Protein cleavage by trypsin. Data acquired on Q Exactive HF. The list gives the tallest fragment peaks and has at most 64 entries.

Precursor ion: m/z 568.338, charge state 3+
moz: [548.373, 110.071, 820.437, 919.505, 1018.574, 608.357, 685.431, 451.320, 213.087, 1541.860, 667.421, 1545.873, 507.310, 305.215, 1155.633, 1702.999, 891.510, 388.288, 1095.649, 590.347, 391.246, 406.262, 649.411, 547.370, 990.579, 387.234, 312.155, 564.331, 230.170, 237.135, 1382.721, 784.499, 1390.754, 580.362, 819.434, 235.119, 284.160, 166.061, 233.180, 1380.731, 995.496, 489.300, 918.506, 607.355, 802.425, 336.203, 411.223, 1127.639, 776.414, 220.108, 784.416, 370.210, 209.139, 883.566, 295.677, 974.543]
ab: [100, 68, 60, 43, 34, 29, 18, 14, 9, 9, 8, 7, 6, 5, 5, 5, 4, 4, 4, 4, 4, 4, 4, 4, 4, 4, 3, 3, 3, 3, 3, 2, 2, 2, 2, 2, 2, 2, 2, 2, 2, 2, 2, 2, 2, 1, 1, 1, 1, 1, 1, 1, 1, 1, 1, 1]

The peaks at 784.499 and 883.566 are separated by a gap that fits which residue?
Gap 99.067: valine (V), residue mass 99.068.

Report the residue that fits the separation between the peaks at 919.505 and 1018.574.
Gap: 99.069 | Match: valine (V) | Residue mass: 99.068

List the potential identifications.
[+304.2071]-TTTPDVVHPK[+304.2071] - 0.99

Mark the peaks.
y1 = 451.320 | y2 = 548.373 | y3 = 685.431 | y4 = 784.499 | y5 = 883.566 | y7 = 1095.649 | b1 = 406.262 | b2 = 507.310 | b3 = 608.357 | b5 = 820.437 | b6 = 919.505 | b7 = 1018.574 | b8 = 1155.633 | y3-18 = 667.421 | b2-18 = 489.300 | b3-18 = 590.347 | b5-18 = 802.425 | a3 = 580.362 | a6 = 891.510 | a7 = 990.579 | a8 = 1127.639 | precursor = 1702.999 | internal VH-28 = 209.139 | internal PD = 213.087 | internal HP = 235.119 | internal VH = 237.135 | internal PDV = 312.155 | internal VVH = 336.203 | internal PDVV = 411.223 | imm(H) = 110.071 | whole tag = 305.215

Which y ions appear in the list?
y1, y2, y3, y4, y5 and y7.

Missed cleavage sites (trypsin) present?
No missed cleavages.

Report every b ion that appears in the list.
b1, b2, b3, b5, b6, b7 and b8.

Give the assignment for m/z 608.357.
Identity of m/z 608.357: b3 - the first 3 residues (TTT), charge 1+.